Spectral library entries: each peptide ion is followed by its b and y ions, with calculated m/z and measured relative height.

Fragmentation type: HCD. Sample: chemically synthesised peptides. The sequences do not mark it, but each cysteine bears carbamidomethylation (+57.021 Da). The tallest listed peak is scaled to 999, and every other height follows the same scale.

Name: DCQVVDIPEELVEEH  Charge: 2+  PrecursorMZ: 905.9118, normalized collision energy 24
MZ = 156.077 | y = 40 | id = y1; MZ = 276.065 | y = 120 | id = b2; MZ = 285.119 | y = 10 | id = y2; MZ = 404.123 | y = 430 | id = b3; MZ = 414.162 | y = 80 | id = y3; MZ = 503.192 | y = 589 | id = b4; MZ = 513.230 | y = 50 | id = y4; MZ = 602.260 | y = 220 | id = b5; MZ = 626.314 | y = 40 | id = y5; MZ = 717.287 | y = 190 | id = b6;
MZ = 755.357 | y = 20 | id = y6; MZ = 768.383 | y = 40 | id = y13(2+); MZ = 830.371 | y = 300 | id = b7; MZ = 884.400 | y = 30 | id = y7; MZ = 981.452 | y = 999 | id = y8; MZ = 1094.536 | y = 140 | id = y9; MZ = 1209.563 | y = 360 | id = y10; MZ = 1308.632 | y = 300 | id = y11; MZ = 1407.700 | y = 60 | id = y12

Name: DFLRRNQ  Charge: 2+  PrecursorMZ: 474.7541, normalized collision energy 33
MZ = 147.076 | y = 50 | id = y1; MZ = 261.119 | y = 20 | id = y2; MZ = 263.103 | y = 110 | id = b2; MZ = 343.706 | y = 30 | id = y5(2+); MZ = 344.698 | y = 140 | id = b5(2+); MZ = 401.720 | y = 150 | id = b6(2+); MZ = 417.241 | y = 999 | id = y6(2+); MZ = 532.288 | y = 20 | id = b4

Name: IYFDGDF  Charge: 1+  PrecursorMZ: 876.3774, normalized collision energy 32
MZ = 166.086 | y = 260 | id = y1; MZ = 277.155 | y = 999 | id = b2; MZ = 281.113 | y = 170 | id = y2; MZ = 338.135 | y = 70 | id = y3; MZ = 424.223 | y = 60 | id = b3; MZ = 453.162 | y = 120 | id = y4; MZ = 539.250 | y = 60 | id = b4; MZ = 600.230 | y = 170 | id = y5; MZ = 711.298 | y = 40 | id = b6

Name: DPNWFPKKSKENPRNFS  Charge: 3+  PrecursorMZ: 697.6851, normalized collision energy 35
MZ = 106.050 | y = 60 | id = y1; MZ = 213.087 | y = 320 | id = b2; MZ = 253.118 | y = 30 | id = y2; MZ = 310.661 | y = 20 | id = y5(2+); MZ = 327.130 | y = 380 | id = b3; MZ = 496.251 | y = 60 | id = y8(2+); MZ = 513.209 | y = 150 | id = b4; MZ = 523.262 | y = 40 | id = y4; MZ = 539.767 | y = 60 | id = y9(2+); MZ = 603.815 | y = 230 | id = y10(2+);
MZ = 620.315 | y = 430 | id = y5; MZ = 660.278 | y = 30 | id = b5; MZ = 667.862 | y = 180 | id = y11(2+); MZ = 679.349 | y = 30 | id = b11(2+); MZ = 716.389 | y = 999 | id = y12(2+); MZ = 734.358 | y = 340 | id = y6; MZ = 736.370 | y = 20 | id = b12(2+); MZ = 789.923 | y = 420 | id = y13(2+); MZ = 862.947 | y = 10 | id = b14(2+); MZ = 863.401 | y = 320 | id = y7;
MZ = 882.963 | y = 180 | id = y14(2+); MZ = 939.984 | y = 140 | id = y15(2+); MZ = 991.496 | y = 120 | id = y8; MZ = 993.503 | y = 20 | id = b16(2+); MZ = 1078.528 | y = 310 | id = y9; MZ = 1206.623 | y = 140 | id = y10; MZ = 1334.718 | y = 30 | id = y11; MZ = 1431.770 | y = 40 | id = y12

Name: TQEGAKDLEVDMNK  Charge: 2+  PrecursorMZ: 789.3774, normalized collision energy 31
MZ = 147.113 | y = 437 | id = y1; MZ = 230.114 | y = 999 | id = b2; MZ = 261.156 | y = 624 | id = y2; MZ = 359.156 | y = 312 | id = b3; MZ = 392.196 | y = 500 | id = y3; MZ = 507.223 | y = 375 | id = y4; MZ = 593.783 | y = 62 | id = b11(2+); MZ = 606.292 | y = 312 | id = y5; MZ = 674.824 | y = 375 | id = y12(2+); MZ = 730.337 | y = 437 | id = b7;
MZ = 735.334 | y = 187 | id = y6; MZ = 843.421 | y = 125 | id = b8; MZ = 848.418 | y = 375 | id = y7; MZ = 963.445 | y = 437 | id = y8; MZ = 972.463 | y = 312 | id = b9; MZ = 1071.532 | y = 125 | id = b10; MZ = 1091.540 | y = 437 | id = y9; MZ = 1186.559 | y = 375 | id = b11; MZ = 1219.599 | y = 437 | id = y11; MZ = 1348.641 | y = 312 | id = y12

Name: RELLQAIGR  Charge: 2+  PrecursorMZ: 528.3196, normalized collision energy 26
MZ = 175.119 | y = 809 | id = y1; MZ = 232.140 | y = 110 | id = y2; MZ = 286.151 | y = 200 | id = b2; MZ = 320.692 | y = 100 | id = b5(2+); MZ = 356.211 | y = 250 | id = b6(2+); MZ = 399.235 | y = 140 | id = b3; MZ = 512.319 | y = 130 | id = b4; MZ = 544.320 | y = 190 | id = y5; MZ = 640.378 | y = 400 | id = b5; MZ = 657.404 | y = 130 | id = y6;
MZ = 711.415 | y = 599 | id = b6; MZ = 770.488 | y = 350 | id = y7; MZ = 824.499 | y = 749 | id = b7; MZ = 881.520 | y = 719 | id = b8; MZ = 899.531 | y = 999 | id = y8

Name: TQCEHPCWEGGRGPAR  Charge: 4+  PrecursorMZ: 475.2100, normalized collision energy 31
MZ = 175.119 | y = 80 | id = y1; MZ = 230.114 | y = 90 | id = b2; MZ = 335.691 | y = 150 | id = y7(2+); MZ = 400.212 | y = 50 | id = y8(2+); MZ = 414.865 | y = 280 | id = y11(3+); MZ = 460.551 | y = 170 | id = y12(3+); MZ = 493.252 | y = 130 | id = y9(2+); MZ = 503.565 | y = 20 | id = y13(3+); MZ = 551.561 | y = 70 | id = b14(3+); MZ = 556.909 | y = 509 | id = y14(3+);
MZ = 573.267 | y = 200 | id = y10(2+); MZ = 599.595 | y = 40 | id = y15(3+); MZ = 621.793 | y = 999 | id = y11(2+); MZ = 670.374 | y = 10 | id = y7; MZ = 690.323 | y = 130 | id = y12(2+); MZ = 754.844 | y = 40 | id = y13(2+)